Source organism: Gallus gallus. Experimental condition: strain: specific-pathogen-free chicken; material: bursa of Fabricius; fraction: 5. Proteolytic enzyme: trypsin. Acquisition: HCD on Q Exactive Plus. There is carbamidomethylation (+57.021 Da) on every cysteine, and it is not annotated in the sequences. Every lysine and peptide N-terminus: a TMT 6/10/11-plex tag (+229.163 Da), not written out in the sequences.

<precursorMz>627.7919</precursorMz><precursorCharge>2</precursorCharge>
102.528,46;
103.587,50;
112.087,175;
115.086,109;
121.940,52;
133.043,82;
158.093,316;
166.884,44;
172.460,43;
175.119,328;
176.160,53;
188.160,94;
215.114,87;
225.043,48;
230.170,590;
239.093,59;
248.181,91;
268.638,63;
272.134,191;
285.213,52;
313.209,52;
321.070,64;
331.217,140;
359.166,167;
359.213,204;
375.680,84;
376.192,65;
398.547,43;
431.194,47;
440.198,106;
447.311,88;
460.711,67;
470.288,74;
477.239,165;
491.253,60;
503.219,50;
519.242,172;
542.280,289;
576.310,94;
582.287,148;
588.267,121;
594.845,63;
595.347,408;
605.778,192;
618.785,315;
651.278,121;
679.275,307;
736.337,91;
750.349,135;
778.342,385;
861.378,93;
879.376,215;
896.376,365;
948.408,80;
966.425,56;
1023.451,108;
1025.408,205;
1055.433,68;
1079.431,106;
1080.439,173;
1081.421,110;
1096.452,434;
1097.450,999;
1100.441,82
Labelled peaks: immonium R-NH3 112.087, immonium C(cam) 133.043, y1-NH3 158.093, y1 175.119, y2-NH3 215.114, intact tag 230.170, y3-NH3 272.134, int CC 321.070, a1 331.217, y4-NH3 359.166, b1 359.213, y4 376.192, y5 477.239, a2 491.253, b2 519.242, y6 576.310, precursor-H2O 2+ 618.785, a3 651.278, b3 679.275, y7 736.337, a4 750.349, b4 778.342, b5-H2O 861.378, b5 879.376, y8 896.376, b6-H2O 948.408, b6 966.425, b7 1023.451
Possible sequences:
1) ECCVTSGGR | 0.99
Monoisotopic mass: 1253.5695 Da | Precursor mass error: -0.2 ppm | Explained intensity: 52% | Bond coverage: 8 of 8 | Taxon: Gallus gallus | Neutral mass: 1253.569 Da | Order not shown by the fragments: none